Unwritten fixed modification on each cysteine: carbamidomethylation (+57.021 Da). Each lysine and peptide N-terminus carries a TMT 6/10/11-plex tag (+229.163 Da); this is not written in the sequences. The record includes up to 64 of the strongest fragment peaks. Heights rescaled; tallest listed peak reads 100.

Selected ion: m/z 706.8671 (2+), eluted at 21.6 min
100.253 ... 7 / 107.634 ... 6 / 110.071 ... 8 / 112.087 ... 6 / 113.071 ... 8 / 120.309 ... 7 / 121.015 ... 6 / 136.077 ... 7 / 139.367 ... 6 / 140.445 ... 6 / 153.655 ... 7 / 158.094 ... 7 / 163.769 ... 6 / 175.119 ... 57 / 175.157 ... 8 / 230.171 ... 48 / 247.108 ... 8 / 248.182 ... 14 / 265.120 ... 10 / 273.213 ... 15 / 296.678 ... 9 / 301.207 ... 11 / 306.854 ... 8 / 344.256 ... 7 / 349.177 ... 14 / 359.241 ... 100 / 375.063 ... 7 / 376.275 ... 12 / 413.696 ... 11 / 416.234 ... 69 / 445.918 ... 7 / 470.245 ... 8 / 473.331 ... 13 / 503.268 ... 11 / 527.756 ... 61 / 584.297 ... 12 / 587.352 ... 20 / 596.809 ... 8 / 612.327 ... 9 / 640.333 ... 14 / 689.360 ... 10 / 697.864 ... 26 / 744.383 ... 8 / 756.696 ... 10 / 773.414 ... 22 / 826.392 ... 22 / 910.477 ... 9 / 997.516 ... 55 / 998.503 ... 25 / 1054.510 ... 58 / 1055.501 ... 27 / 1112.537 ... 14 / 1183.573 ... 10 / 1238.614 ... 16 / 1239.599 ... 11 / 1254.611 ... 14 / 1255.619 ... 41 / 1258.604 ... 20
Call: ADSHGELDLAR (confidence 0.99)
Chemical formula: C56[13C]4H98N17[15N]O21
Precursor mass error: -4.4 ppm
Backbone bonds with an ion: 10 of 10
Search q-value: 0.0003
Order not shown by the fragments: none
Labelled peaks:
| m/z | ion |
|---|---|
| 110.07 | imm(H) |
| 112.09 | imm(R-NH3) |
| 158.09 | y1-NH3+ |
| 175.12 | y1+ |
| 230.17 | tag ion |
| 273.21 | a1+ |
| 301.21 | b1+ |
| 349.18 | b5++ |
| 359.24 | y3+ |
| 413.70 | b6++ |
| 416.23 | b2+ |
| 470.25 | b7++ |
| 503.27 | b3+ |
| 527.76 | b8++ |
| 584.30 | b9++ |
| 587.35 | y5+ |
| 640.33 | b4+ |
| 697.86 | precursor-H2O++ |
| 773.41 | y7+ |
| 826.39 | b6+ |
| 910.48 | y8+ |
| 997.52 | y9+ |
| 1054.51 | b8+ |
| 1112.54 | y10+ |
| 1238.61 | b10+ |

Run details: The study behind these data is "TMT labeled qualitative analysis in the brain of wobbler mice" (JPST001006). Source species: Mus musculus. The sample: material: brain; tmt mix: wobbler and wild type; fraction: 12. Digestion: trypsin. These spectra were measured on Q Exactive.